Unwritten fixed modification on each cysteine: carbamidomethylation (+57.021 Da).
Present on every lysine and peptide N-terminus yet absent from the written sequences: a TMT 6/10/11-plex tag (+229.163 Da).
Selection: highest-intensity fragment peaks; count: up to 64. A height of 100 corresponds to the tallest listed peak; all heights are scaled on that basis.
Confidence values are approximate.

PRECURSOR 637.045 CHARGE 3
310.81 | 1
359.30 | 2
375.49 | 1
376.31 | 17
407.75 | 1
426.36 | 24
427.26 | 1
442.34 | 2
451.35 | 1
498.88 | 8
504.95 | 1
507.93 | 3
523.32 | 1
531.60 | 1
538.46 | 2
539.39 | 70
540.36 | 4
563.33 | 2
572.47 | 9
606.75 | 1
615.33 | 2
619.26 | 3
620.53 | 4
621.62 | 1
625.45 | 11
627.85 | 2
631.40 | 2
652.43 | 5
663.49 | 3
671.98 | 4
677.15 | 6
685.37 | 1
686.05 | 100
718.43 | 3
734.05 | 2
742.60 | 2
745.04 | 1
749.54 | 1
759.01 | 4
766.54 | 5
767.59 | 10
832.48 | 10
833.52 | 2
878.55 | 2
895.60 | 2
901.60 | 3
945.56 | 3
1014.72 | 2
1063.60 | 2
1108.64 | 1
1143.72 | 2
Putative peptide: PVPPPPSLENIYK
Chance of being right: 0.99
Chemical formula: C85[13C]8H147N17[15N]2O23 | Theoretical neutral mass: 1908.1126 Da | Matched intensity: 77% | Bond coverage: 7 of 12 | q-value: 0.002 | Source protein: Uracil-DNA glycosylase (UNG, P13051) | Residues: 172-184 | Neutral mass: 1908.113 Da
Fragment matches:
310.81 | 1 unknown
359.30 | 2 unknown
375.49 | 1 unknown
376.31 | 17 y1
407.75 | 1 unknown
426.36 | 24 b2
427.26 | 1 b2 13C
442.34 | 2 unknown
451.35 | 1 unknown
498.88 | 8 b8-H2O^2
504.95 | 1 unknown
507.93 | 3 b8^2
523.32 | 1 unknown
531.60 | 1 unknown
538.46 | 2 unknown
539.39 | 70 y2
540.36 | 4 y2 13C
563.33 | 2 unknown
572.47 | 9 b9^2
606.75 | 1 unknown
615.33 | 2 unknown
619.26 | 3 unknown
620.53 | 4 unknown
621.62 | 1 unknown
625.45 | 11 unknown
627.85 | 2 unknown
631.40 | 2 unknown
652.43 | 5 y3
663.49 | 3 unknown
671.98 | 4 unknown
677.15 | 6 b11-H2O^2
685.37 | 1 unknown
686.05 | 100 b11^2
718.43 | 3 unknown
734.05 | 2 unknown
742.60 | 2 unknown
745.04 | 1 unknown
749.54 | 1 unknown
759.01 | 4 unknown
766.54 | 5 y4
767.59 | 10 b12^2
832.48 | 10 unknown
833.52 | 2 unknown
878.55 | 2 unknown
895.60 | 2 unknown
901.60 | 3 b7
945.56 | 3 unknown
1014.72 | 2 b8
1063.60 | 2 unknown
1108.64 | 1 unknown
1143.72 | 2 b9

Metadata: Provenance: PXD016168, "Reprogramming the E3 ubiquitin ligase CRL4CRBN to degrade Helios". Species of origin: Homo sapiens. The protease used was trypsin. Instrument: Orbitrap Fusion Lumos; fragmentation: CID. MS2 resolution: low (0.5 m/z tolerance).